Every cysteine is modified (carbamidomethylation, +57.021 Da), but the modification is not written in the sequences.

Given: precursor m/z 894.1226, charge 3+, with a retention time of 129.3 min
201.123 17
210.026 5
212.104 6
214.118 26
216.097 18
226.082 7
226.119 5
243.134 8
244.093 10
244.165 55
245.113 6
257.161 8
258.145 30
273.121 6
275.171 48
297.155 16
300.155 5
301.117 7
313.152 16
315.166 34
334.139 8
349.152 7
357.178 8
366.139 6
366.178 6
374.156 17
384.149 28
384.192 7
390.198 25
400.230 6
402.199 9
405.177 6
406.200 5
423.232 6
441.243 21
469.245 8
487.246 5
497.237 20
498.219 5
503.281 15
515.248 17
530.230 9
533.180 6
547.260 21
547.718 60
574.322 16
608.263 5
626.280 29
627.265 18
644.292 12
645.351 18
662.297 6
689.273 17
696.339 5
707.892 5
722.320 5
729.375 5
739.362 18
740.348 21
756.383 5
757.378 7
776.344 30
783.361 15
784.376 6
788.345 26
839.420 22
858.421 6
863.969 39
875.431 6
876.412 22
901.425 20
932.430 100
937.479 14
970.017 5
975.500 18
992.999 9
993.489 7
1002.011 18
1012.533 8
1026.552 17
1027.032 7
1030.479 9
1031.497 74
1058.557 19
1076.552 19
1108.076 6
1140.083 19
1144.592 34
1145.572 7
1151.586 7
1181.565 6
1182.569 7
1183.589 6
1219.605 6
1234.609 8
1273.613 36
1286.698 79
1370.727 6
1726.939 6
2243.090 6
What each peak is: y2 (275.171), y3 (390.198), y4 (503.281), y5 (574.322), y6 (645.351), y9 (975.500), y10 (1076.552), y12 (1286.698), y13++ (707.892), y16 (1726.939), y16++ (863.969), y17++ (937.479), y18++ (1002.011), y19++ (1058.557), y20++ (1140.083), y21++ (1183.589), b3 (214.118), b4 (315.166), b5 (402.199), y2-H2O (257.161), y2-NH3 (258.145), y7-NH3 (756.383), y18-H2O++ (992.999), y18-NH3++ (993.489), y19-CH4SO++ (1026.552), y20-CH4SO++ (1108.076), b4-H2O (297.155), b5-H2O (384.192), b6-H2O (547.260), ALD internal (300.155), PNT internal (313.152), LDQ internal (357.178), PNTK internal (441.243)
Proposed peptide: GGVTSYLEM(ox)PNTKPLTTTQAALDQK
Confidence: 99%
Modifications: oxidation on M9
Formula: C115H190N30O41S
Calculated mass: 2679.3425 Da
Explained intensity: 38%
Bonds covered: 16 of 24
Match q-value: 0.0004
Residues whose order the peaks leave open: G1-V3, P10-T12, P14-L15, T17-Q19, Q24-K25

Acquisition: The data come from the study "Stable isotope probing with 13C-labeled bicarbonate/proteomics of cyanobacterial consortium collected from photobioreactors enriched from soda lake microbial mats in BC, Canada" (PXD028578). The origin of the sample is Phormidium sp. OSCR. Experimental condition: material: cell pellet; treatment: 13C-bicarbonate (2% 13C); setting: stirred photobioreactor, 16:8 h light:dark. The proteins underwent trypsin digestion. How were the spectra acquired? On Q Exactive, using HCD.